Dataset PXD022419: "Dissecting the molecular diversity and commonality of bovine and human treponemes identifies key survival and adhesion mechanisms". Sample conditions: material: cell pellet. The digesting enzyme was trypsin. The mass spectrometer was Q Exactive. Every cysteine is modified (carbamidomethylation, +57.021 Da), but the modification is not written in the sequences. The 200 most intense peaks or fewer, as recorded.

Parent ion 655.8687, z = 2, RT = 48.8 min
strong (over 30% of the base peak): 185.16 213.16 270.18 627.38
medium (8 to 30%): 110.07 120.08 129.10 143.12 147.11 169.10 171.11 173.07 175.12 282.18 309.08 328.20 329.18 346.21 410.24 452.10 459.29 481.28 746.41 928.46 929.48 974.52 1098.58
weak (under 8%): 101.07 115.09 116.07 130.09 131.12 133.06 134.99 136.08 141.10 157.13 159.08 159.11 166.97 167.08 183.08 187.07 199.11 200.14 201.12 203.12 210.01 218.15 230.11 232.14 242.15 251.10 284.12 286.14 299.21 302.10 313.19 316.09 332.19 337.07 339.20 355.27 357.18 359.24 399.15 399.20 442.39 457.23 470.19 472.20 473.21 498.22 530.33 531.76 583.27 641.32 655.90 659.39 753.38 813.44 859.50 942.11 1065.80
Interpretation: VIGIDADPAIQAK
Confidence: 0.99
Mods: none
Mass error: -1.0 ppm
Intensity explained: 67%
Bonds covered: 10 of 12
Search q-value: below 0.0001
Observed mass: 1309.723 Da
Order not shown by the fragments: V1-I2, A6-D7
Annotated peaks: 147.11 (y1 +K), 218.15 (y2 +A), 346.21 (y3 +Q), 459.29 (y4 +I), 530.33 (y5 +A), 627.38 (y6 +P), 813.44 (y8 +AD), 928.46 (y9 +D), 1098.58 (y11 +GI), 213.16 (b2 +VI), 270.18 (b3 +G), 129.10 (y1-18), 130.09 (y1-17), 200.14 (y2-18), 201.12 (y2-17), 328.20 (y3-18), 329.18 (y3-17), 185.16 (a2), 141.10 (internal-PA-28), 143.12 (internal-IG-28), 159.08 (internal-DA-28), 169.10 (internal-PA), 171.11 (internal-IG), 187.07 (internal-DA), 242.15 (internal-IQ), 282.18 (internal-PAI), 284.12 (internal-ADP), 286.14 (internal-GID), 302.10 (internal-DAD), 313.19 (internal-AIQ), 357.18 (internal-GIDA), 399.15 (internal-DADP), 410.24 (internal-PAIQ), 481.28 (internal-PAIQA), 101.07 (Q immonium)